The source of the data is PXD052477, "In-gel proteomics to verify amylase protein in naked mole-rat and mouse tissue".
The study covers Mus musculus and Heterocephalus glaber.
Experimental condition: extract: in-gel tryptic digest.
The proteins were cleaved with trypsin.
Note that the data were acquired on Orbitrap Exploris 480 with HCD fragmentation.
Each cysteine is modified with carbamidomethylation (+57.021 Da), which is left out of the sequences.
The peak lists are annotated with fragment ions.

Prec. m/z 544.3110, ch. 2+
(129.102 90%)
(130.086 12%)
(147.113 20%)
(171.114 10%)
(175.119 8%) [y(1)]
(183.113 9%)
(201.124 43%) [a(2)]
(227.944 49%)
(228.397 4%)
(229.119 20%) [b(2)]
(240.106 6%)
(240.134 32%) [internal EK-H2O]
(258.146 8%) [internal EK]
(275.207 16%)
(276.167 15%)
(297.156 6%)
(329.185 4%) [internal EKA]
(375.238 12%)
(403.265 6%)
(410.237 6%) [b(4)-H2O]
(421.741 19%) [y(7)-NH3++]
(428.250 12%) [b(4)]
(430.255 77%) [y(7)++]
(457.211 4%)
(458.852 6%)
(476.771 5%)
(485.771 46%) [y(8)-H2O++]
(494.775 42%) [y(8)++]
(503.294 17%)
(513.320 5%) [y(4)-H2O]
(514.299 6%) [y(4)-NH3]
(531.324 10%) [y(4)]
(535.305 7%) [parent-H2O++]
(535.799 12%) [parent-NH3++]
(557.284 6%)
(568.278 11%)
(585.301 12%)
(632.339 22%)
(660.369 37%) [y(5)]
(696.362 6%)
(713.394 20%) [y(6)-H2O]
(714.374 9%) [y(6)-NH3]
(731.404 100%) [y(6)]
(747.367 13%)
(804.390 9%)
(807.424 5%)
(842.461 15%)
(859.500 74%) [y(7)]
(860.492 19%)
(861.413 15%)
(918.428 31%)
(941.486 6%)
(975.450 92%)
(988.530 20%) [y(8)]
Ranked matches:
#1 VEKAEVKER | 99%
PTMs: none; Calculated mass: 1086.6033 Da; Share of listed intensity explained: 53%; Bond coverage: 6 of 8; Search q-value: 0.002; Source protein: Chromodomain-helicase-DNA-binding protein 4 (Chd4, Q6PDQ2)